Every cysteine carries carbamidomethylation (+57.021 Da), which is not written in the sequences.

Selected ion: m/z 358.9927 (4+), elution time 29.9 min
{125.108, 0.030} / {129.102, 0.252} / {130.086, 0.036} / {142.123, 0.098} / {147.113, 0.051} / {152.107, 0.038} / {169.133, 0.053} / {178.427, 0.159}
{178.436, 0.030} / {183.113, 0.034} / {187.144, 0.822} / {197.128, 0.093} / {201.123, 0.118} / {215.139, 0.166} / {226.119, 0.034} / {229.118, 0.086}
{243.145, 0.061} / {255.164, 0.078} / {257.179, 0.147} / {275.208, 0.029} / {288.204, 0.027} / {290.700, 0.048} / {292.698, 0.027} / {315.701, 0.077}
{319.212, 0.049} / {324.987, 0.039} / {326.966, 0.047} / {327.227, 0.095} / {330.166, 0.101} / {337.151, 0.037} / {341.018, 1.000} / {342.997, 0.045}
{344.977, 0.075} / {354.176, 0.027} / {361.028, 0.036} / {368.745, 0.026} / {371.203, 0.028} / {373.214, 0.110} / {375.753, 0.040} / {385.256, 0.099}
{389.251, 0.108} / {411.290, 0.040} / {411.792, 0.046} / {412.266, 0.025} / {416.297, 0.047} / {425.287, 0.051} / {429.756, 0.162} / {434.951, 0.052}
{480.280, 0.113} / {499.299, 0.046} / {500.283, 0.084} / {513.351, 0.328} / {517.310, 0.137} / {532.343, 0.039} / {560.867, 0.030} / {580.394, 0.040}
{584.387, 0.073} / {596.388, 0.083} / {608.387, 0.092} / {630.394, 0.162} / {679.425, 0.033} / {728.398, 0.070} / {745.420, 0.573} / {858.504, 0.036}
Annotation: 147.113 is y1 | 416.297 is y3 | 513.351 is y4 | 257.179 is y4^2 | 584.387 is y5 | 292.698 is y5^2 | 560.867 is y10^2 | 596.388 is y11^2 | 327.227 is b6^2 | 375.753 is b7^2 | 425.287 is b8^2 | 129.102 is y1-18 | 130.086 is y1-17
Best hit: LKAARLPVAPLRK 90%
Error: +1.0 ppm | Intensity explained: 18% | Protein match: Complement C1s subcomponent (C1S, P09871) | Residues: 582-594 | Taxon: Homo sapiens | Neutral mass: 1431.942 Da
Probable co-eluting peptide: LTLDIQNKK/3 at m/z 358.22, with 215.139 is b2 | 275.208 is y2 | 389.251 is y3 | 517.310 is y4 | 630.394 is y5 | 745.420 is y6 | 858.504 is y7

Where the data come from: The material is from Homo sapiens. Synovial fluid from rheumatoid arthritis patients was subjected to immunoprecipitation with monoclonal anti-citrullinated protein antibodies (E4, L2, and the non-citrulline-binding mutant E4m) to identify captured proteins. Immunoprecipitated proteins in 2 M urea, reduced with DTT, alkylated with iodoacetamide, digested with LysC then trypsin, C18 desalted. Label-free nanoLC 80 min gradient on Orbitrap Fusion Lumos. Sample details: material: synovial fluid, immunoprecipitated; clinical group: rheumatoid arthritis. Digest: trypsin. Instrument: Orbitrap Fusion Lumos; fragmentation: HCD.